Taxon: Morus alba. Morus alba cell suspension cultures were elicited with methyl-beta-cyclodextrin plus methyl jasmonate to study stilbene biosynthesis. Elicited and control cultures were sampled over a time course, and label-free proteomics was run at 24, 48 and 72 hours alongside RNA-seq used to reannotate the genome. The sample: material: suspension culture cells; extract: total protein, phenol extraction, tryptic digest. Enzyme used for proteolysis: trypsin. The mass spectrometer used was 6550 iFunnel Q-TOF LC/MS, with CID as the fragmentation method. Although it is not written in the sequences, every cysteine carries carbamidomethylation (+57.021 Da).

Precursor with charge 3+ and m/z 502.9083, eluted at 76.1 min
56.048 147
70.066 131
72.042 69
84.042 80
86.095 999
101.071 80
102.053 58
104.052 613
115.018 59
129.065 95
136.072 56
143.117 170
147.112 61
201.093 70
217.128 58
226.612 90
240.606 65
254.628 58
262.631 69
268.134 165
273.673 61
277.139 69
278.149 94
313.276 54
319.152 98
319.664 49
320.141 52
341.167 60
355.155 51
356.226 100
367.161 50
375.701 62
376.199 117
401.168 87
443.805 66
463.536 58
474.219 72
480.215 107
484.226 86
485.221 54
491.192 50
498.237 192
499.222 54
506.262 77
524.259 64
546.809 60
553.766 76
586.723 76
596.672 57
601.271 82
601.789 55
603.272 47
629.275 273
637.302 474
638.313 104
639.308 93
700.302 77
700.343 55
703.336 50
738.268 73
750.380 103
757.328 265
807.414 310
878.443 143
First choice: ERDPMAGIMDLMK (0.99)
Chemical formula: C62H107N17O20S3; Calculated monoisotopic mass: 1505.7040 Da; Precursor mass error: -0.6 ppm; Matched intensity: 60%; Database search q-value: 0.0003; Protein match: Calcyclin-binding protein (L484_021659, W9S6M3); Precursor neutral mass: 1505.703 Da
What each peak is: imm. P (70.066); imm. L/I (86.095); int AG-CO (101.071); a(1) (102.053); imm. M (104.052); int AG (129.065); y(1) (147.112); b(3)++ (201.093); y(2) (278.149); y(5)++ (319.152); y(6)++ (375.701); b(4)-H2O (480.215); b(4) (498.237); y(4) (506.262); y(10)++ (553.766); a(5) (601.271); b(5) (629.275); y(5) (637.302); b(6) (700.302); y(6) (750.380); b(7) (757.328); y(7) (807.414); y(8) (878.443)